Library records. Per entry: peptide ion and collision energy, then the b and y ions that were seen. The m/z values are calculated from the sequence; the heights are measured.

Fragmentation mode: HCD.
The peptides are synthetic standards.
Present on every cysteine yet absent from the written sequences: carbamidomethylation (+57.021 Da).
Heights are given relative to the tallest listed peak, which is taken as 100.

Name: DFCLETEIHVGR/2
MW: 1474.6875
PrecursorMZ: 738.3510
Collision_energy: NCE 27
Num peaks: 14
232.140 42 y2
263.103 14 b2
331.209 21 y3
423.133 78 b3
468.268 47 y4
581.352 30 y5
607.303 64 y10 2+
665.260 15 b5
710.394 20 y6
811.442 84 y7
940.485 100 y8
1053.569 74 y9
1213.599 24 y10
1244.562 17 b10

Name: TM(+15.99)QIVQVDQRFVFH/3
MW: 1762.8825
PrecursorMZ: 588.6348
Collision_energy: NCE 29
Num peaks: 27
156.077 100 y1
249.090 52 b2
303.145 44 y2
353.195 1 y5 2+
377.149 33 b3
402.214 4 y3
417.224 51 y6 2+
474.738 5 y7 2+
490.233 12 b4
524.272 10 y8 2+
549.282 6 y4
588.301 43 y9 2+
589.301 17 b5
608.311 3 b10 2+
637.836 79 y10 2+
681.845 2 b11 2+
694.378 47 y11 2+
705.383 4 y5
758.407 76 y12 2+
816.428 3 b7
831.925 5 y13 2+
833.442 15 y6
931.455 3 b8
948.469 15 y7
1047.537 17 y8
1175.596 15 y9
1274.664 13 y10

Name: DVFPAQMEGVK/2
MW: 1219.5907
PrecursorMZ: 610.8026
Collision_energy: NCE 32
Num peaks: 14
147.113 13 y1
215.103 42 b2
246.181 1 y2
303.203 8 y3
346.176 1 y6 2+
362.171 2 b3
430.221 71 y8 2+
432.245 5 y4
503.755 23 y9 2+
563.286 9 y5
691.344 13 y6
762.381 26 y7
859.434 100 y8
1006.503 17 y9